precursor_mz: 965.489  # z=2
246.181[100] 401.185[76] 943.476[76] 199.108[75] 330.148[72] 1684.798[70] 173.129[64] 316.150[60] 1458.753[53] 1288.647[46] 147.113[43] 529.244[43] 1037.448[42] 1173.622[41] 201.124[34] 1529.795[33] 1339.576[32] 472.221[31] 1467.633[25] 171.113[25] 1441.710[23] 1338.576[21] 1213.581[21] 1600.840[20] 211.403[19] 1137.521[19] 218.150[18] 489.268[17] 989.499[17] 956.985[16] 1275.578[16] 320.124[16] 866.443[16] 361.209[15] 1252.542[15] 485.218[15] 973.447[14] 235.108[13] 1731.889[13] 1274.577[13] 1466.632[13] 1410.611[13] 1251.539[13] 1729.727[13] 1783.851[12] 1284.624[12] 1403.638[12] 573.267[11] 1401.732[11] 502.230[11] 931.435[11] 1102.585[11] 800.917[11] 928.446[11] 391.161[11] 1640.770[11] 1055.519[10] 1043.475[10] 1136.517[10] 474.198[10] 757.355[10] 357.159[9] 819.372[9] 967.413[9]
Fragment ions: 147.113 = y(1) +K, 246.181 = y(2) +V, 361.209 = y(3) +D, 489.268 = y(5) +GA, 989.499 = y(9), 1102.585 = y(10) +I, 1173.622 = y(11) +A, 1288.647 = y(12) +D, 1401.732 = y(13) +I, 1458.753 = y(14) +G, 1529.795 = y(15) +A, 1600.840 = y(16) +A, 800.917 = y(16)^2, 866.443 = y(17)^2 +M, 199.108 = b(2) +[Delta:H(2)C(2)]-TA, 330.148 = b(3) +M, 401.185 = b(4) +A, 472.221 = b(5) +A, 529.244 = b(6) +G, 757.355 = b(8) +ID, 1055.519 = b(11) +AIN, 1441.710 = b(14) +RTE, 1684.798 = b(17) +GAD, 1783.851 = b(18) +V, 171.113 = a(2)
Possible identities:
1. [Delta:H(2)C(2)]-TAMAAGIDAINRTEGADVK | 90%
Cleavages seen: 14 of 18; Protein's organism: Synechocystis sp.; Observed mass: 1928.963 Da

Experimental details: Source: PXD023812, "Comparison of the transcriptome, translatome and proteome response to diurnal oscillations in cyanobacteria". The sample derives from Synechocystis sp. PCC 6803 substr. GT-I. Conditions of this sample: strain: PCC 6803 substrain GT-I; material: cells; medium: BG-11; setting: turbidostat photobioreactor, artificial day-night light regime, 7% CO2. The protease used was trypsin. Spectra from Q Exactive HF, fragmentation method HCD.